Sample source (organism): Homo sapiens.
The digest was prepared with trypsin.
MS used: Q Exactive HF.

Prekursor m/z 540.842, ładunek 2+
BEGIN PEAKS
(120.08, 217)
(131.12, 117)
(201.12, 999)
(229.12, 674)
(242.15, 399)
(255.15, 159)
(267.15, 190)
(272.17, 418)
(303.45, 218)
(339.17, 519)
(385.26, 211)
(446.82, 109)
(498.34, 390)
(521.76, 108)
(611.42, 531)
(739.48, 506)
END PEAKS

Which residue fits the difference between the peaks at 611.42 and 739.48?
For a gap of 128.06, the match is glutamine (Q), with residue mass 128.06.

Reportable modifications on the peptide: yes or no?
No reportable modification.

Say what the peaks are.
y2+ +PR	272.17
y3+ +L	385.26
y4+ +L	498.34
y5+ +L	611.42
y6+ +Q	739.48
b2+ +DL	229.12
y2-NH3+	255.15
a2+	201.12
internal LQ	242.15

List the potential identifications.
DLLQLLLPR, secure, 99%

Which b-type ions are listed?
b2.

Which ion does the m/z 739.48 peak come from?
The annotation at m/z 739.48 is y6+, which stands for the last 6 residues (QLLLPR), charge 1+.

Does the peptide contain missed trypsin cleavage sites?
No site was missed.